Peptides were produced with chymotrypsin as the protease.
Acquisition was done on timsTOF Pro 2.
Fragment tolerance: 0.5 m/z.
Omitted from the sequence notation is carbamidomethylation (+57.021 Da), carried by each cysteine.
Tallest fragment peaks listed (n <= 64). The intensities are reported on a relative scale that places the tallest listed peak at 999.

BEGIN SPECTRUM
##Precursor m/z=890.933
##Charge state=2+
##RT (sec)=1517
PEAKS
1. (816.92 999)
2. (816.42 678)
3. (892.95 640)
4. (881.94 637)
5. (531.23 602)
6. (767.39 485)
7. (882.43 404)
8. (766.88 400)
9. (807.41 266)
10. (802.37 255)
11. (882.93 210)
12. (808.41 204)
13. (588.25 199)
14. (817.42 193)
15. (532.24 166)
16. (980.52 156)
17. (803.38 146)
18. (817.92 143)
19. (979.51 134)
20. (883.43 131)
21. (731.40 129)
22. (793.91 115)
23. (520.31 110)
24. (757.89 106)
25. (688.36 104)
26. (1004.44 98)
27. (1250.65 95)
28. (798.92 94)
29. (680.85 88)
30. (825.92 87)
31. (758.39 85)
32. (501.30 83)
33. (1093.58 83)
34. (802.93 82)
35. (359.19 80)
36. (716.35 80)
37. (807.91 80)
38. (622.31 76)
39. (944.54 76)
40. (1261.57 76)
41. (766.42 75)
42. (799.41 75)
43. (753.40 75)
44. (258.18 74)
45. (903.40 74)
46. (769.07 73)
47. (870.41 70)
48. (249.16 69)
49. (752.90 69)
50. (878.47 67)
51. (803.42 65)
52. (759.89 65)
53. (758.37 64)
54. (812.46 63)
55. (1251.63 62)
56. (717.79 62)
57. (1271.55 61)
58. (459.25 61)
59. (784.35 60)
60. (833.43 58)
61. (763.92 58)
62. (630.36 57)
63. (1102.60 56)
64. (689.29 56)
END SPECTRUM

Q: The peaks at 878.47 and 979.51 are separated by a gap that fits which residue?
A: The observed gap, 101.04, agrees with the residue mass of threonine (T), 101.05.

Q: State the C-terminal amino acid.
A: That is methionine (M).

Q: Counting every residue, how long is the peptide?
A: Number of residues: 17.

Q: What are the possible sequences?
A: DKDGDGTITTKELGTVM - 99%

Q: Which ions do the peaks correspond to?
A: 816.42 = b(16)++ | 881.94 = parent-H2O++ | 531.23 = b(5) | 766.88 = b(15)++ | 802.37 = b(8) | 588.25 = b(6) | 532.24 = b(5) iso1 | 979.51 = y(9) | 520.31 = y(5) | 1004.44 = b(10) | 1250.65 = y(12) | 359.19 = b(3) | 716.35 = b(14)++ | 1261.57 = b(12) | 903.40 = b(9) | 249.16 = y(2) | 878.47 = y(8) | 1251.63 = y(12) iso1 | 784.35 = b(8)-H2O | 833.43 = y(16)++ | 689.29 = b(7)